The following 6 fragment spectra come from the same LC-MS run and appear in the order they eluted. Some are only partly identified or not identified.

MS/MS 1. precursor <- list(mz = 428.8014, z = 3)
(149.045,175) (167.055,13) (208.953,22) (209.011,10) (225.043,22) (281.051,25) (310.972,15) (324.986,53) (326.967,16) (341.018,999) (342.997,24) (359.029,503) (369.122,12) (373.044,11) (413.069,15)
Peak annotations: none
Candidate sequences: no peptide assigned

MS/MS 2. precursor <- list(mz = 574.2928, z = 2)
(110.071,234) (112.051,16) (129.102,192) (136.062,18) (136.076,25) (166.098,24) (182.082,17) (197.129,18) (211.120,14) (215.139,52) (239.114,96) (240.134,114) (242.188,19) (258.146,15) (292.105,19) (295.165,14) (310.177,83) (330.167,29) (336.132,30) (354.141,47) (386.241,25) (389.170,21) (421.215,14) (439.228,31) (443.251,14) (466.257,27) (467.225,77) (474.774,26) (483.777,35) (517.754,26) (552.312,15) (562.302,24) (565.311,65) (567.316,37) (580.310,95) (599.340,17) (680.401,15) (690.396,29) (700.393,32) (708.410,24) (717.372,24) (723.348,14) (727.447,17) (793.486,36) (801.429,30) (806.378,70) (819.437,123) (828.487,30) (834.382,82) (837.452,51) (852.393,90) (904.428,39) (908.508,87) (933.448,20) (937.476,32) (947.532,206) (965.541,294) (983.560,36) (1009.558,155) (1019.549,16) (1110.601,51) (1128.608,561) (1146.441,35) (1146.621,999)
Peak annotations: 182.082: y1, 467.225: y3, 580.310: y4, 717.372: y5, 933.448: y7, 517.754: y8++, 215.139: b2, 562.302: y4-H2O, 197.129: b2-H2O, 110.071: imm. H, 136.076: imm. Y
Candidate sequences: {"LTTDHIERY": "90%"}
Order not fixed by the main ion series: T3-D4, E7-R8
Likely also present: HTDILKEKY [z=2] - 239.114: b2, 310.177: y2, 354.141: b3, 567.316: y4, 680.401: y5, 708.410: b6, 793.486: y6, 837.452: b7, 908.508: y7, 965.541: b8, 1009.558: y8

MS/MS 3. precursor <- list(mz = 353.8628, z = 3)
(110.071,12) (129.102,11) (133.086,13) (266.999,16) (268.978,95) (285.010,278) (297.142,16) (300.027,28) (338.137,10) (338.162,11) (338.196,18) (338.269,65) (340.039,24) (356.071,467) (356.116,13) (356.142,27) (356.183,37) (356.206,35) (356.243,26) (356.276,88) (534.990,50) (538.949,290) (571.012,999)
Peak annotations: none
Candidate sequences: unassigned

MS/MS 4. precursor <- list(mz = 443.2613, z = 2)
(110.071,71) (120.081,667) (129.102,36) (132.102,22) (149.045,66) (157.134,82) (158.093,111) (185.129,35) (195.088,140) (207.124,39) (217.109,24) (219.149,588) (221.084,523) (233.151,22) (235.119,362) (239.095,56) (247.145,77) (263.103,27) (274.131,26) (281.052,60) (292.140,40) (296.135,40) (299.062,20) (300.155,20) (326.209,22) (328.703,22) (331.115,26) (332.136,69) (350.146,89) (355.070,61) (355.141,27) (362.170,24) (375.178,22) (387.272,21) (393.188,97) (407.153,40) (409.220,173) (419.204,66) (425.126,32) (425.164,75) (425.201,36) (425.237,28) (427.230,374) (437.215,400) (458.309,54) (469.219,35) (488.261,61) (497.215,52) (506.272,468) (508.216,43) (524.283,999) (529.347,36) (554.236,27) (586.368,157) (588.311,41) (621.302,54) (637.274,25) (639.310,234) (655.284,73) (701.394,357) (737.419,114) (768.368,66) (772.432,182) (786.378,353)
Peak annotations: 132.102: y1, 387.272: y3, 458.309: y4, 529.347: y5, 586.368: y6, 701.394: y7, 772.432: y8, 185.129: b2, 300.155: b3, 157.134: a2
Candidate sequences: {"LADGAAVRL": "90%"}
Order not fixed by the main ion series: V7-R8

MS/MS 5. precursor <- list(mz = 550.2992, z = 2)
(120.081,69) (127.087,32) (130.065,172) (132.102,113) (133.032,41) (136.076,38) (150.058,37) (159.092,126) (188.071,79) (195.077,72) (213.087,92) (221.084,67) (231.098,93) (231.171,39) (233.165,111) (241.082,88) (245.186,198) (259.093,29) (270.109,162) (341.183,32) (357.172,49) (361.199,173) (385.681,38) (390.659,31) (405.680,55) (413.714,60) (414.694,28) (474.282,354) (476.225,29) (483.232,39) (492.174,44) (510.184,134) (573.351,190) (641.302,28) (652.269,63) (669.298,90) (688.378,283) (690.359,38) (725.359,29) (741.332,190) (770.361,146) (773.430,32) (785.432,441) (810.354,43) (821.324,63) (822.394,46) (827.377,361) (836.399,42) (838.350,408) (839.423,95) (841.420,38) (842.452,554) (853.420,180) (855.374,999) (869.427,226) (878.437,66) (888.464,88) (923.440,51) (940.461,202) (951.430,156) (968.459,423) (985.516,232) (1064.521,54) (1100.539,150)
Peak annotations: none
Candidate sequences: unidentified
Some peaks fit a peptide that may have been co-isolated: NPDREGWLL [z=2] - 132.102: y1, 245.186: y2, 483.232: b4, 669.298: b6, 773.430: y6, 855.374: b7, 968.459: b8, 985.516: y8

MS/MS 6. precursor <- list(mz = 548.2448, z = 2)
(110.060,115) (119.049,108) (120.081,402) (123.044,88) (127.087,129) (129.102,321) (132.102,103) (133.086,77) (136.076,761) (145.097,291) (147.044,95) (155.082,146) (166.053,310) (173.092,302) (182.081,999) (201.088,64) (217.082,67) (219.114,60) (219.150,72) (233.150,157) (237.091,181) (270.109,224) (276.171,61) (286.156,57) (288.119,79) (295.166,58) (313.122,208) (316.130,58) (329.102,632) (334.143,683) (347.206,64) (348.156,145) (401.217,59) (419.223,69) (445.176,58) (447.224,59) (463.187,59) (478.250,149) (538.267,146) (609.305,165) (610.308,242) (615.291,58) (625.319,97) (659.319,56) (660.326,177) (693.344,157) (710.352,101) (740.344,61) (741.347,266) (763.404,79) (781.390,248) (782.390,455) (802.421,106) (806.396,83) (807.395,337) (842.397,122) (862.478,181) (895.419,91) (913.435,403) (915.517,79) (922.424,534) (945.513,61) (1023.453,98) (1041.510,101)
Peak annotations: 166.053: y1, 237.091: y2, 334.143: y3, 463.187: y4, 201.088: b2, 348.156: b3, 447.224: b4, 445.176: y4-H2O, 615.291: b5-H2O, 173.092: a2, 120.081: imm. F
Candidate sequences: {"EAFVWEPAM[+15.9949]": "99%"}
Order not fixed by the main ion series: E1-A2
Likely also present: ATDFKFAMY [z=2] - 182.081: y1, 288.119: b3, 313.122: y2, 659.319: y5, 710.352: b6, 781.390: b7, 806.396: y6

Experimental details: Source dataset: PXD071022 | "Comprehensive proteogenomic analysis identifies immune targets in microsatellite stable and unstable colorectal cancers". Taxon: Homo sapiens. Frozen tumour tissue was homogenised and lysed in CHAPS. MHC I complexes were immunoprecipitated with W6/32, eluted with acid and peptides desalted on C18 stage tips. Runs used a nanoLC Aurora 25 cm C18 column with a 106 min gradient on an Orbitrap Ascend in DDA mode. The analysis was done without digesting the sample with a protease. Instrument = Orbitrap Ascend.